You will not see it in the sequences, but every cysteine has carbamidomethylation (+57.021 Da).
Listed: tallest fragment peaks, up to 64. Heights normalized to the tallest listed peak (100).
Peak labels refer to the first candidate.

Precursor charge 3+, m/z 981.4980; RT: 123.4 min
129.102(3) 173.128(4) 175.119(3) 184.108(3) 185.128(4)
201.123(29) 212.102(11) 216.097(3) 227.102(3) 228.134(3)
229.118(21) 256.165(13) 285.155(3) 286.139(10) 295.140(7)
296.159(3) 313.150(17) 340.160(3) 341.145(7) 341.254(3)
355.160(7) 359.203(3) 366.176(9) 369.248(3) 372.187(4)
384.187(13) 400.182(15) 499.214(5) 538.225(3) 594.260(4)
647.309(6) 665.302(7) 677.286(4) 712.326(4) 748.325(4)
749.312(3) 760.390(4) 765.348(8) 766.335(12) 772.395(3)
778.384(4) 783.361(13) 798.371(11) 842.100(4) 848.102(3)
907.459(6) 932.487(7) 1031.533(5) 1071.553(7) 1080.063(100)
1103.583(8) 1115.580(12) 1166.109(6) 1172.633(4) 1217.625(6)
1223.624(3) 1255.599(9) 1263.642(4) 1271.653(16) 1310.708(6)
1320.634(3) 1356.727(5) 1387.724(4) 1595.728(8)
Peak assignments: y1 +R 175.119, y3 +PS 359.203, y6 +SSN 647.309, y7 +L 760.390, y8 +F 907.459, y10 +PV 1103.583, y11 +N 1217.625, y13 +GI 1387.724, y17++ 932.487, y19++ +PT 1031.533, y20++ +P 1080.063, y21++ +A 1115.580, y22++ +T 1166.109, y24++ +PN 1271.653, b2 +DL 229.118, b3 +G 286.139, b4 +N 400.182, b7 +PNT 712.326, b8 +A 783.361, y7-NH3++ 372.187, y20-NH3++ 1071.553, b8-H2O 765.348, b8-NH3 766.335, a2 201.123, int(NP-CO) 184.108, int(NP) 212.102, int(NT) 216.097, int(PE) 227.102, int(IN) 228.134, int(LGN) 285.155, int(PNT-H2O) 295.140, int(PPT) 296.159, int(PNT) 313.150, int(PNTA) 384.187
Candidate peptides:
1. DLGNPNTAPPTPELHGINPVFLSSNPSR via the M+1 peak, probable
Calculated monoisotopic mass: 2940.4730 Da
Share of listed intensity explained: 71%
Bonds covered: 16 of 27
Protein match: Polyhomeotic-like protein 1 (PHC1, P78364)
Protein's organism: Homo sapiens
Observed mass: 2941.472 Da (M+1 peak)

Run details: Sample organism: Homo sapiens. Proteins were proteolysed with trypsin. The spectra were recorded with HCD fragmentation.